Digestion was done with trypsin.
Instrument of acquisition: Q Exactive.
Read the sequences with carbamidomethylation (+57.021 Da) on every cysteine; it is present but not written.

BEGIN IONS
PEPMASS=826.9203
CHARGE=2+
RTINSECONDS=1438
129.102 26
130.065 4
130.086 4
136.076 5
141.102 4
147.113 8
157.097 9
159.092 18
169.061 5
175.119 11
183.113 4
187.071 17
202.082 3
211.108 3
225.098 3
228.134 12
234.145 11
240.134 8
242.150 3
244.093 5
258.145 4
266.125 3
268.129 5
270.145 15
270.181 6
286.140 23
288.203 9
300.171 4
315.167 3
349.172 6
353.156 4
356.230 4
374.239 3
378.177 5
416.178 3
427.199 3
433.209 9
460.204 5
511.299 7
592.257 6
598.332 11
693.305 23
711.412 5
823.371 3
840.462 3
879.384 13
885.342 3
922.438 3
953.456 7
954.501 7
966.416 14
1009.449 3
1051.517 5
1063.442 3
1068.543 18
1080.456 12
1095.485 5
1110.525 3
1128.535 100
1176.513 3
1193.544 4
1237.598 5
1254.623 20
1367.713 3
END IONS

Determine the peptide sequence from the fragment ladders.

The precursor ion (m/z 826.9203, charge 2+) has a neutral mass of 1651.826 Da.

The y series is read from the C-terminus and starts from water plus a proton (19.018):
y1 147.113: +128.095 = K
y3 374.239: +227.126 = a gap, perhaps A + R, or L/I + N, or Q + V
y4 511.299: +137.060 = H
y5 598.332: +87.033 = S
y6 711.412: +113.080 = L/I
y7 840.462: +129.050 = E
y8 954.501: +114.039 = N
y9 1068.543: +114.042 = N
y10 1254.623: +186.080 = W
y11 1367.713: +113.090 = L/I
Beyond the last y ion, up to the whole peptide (MH+): 285.12 = a gap, not read here

b-ion series, N-terminus onward, starting at 1.007 (a proton):
b ion 187.071: +186.064 = a gap, perhaps W, or A + D, or E + G
b ion 286.140: +99.069 = V

Together the steps give <186.064>VLWNNELSH<227.126>K, with each open stretch written as its mass. L stands for leucine or isoleucine, which have the same mass.

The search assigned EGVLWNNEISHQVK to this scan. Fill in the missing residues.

186.064 Da is EG, whose residues add up to 186.064.
227.126 Da is QV, whose residues add up to 227.127.
The peptide's calculated mass is 1651.832 Da.

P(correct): 0.99
Peak labels: 129.102 [y1-H2O], 130.086 [y1-NH3], 147.113 [y1], 159.092 [Imm-W], 169.061 [b2-H2O], 187.071 [b2], 258.145 [a3], 268.129 [b3-H2O], 270.181 [internal GVL], 286.140 [b3], 353.156 [internal SHQ], 356.230 [y3-H2O], 374.239 [y3], 511.299 [y4], 598.332 [y5], 711.412 [y6], 840.462 [y7], 954.501 [y8], 1051.517 [y9-NH3], 1068.543 [y9], 1237.598 [y10-NH3], 1254.623 [y10], 1367.713 [y11]